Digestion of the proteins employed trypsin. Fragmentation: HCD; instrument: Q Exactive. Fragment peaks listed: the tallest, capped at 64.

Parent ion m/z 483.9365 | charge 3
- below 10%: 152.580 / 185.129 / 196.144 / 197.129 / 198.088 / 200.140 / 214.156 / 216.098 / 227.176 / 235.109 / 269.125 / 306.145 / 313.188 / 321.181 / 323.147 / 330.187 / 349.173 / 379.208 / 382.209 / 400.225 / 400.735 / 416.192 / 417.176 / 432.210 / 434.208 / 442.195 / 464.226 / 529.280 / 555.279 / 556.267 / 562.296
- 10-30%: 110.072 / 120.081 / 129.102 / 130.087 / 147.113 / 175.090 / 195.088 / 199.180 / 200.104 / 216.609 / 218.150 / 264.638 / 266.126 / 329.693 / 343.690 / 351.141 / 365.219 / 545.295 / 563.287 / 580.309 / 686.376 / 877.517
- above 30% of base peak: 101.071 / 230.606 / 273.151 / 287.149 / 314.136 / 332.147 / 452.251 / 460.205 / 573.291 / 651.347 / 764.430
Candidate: HGHQIILAQSFAK (0.99)
Modifications: none; Chemical formula: C66H104N20O17; Monoisotopic mass: 1448.7888 Da; Mass error: -0.8 ppm; Explained intensity: 76%; Backbone bonds with an ion: 11 of 12; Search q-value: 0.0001
Assignments: 147.113 = y1 | 218.150 = y2 | 365.219 = y3 | 452.251 = y4 | 580.309 = y5 | 651.347 = y6 | 764.430 = y7 | 877.517 = y8 | 195.088 = b2 | 332.147 = b3 | 460.205 = b4 | 230.606 = b4^2 | 573.291 = b5 | 287.149 = b5^2 | 686.376 = b6 | 343.690 = b6^2 | 129.102 = y1-18 | 130.087 = y1-17 | 200.140 = y2-18 | 562.296 = y5-18 | 563.287 = y5-17 | 314.136 = b3-18 | 442.195 = b4-18 | 555.279 = b5-18 | 556.267 = b5-17 | 432.210 = a4 | 545.295 = a5 | 185.129 = internal LA | 198.088 = internal QS-18 | 199.180 = internal II-28 | 200.104 = internal AQ | 216.098 = internal QS | 227.176 = internal II | 235.109 = internal SF | 266.126 = internal HQ | 306.145 = internal SFA | 313.188 = internal LAQ | 323.147 = internal GHQ | 379.208 = internal HQI | 101.071 = immonium Q | 110.072 = immonium H | 120.081 = immonium F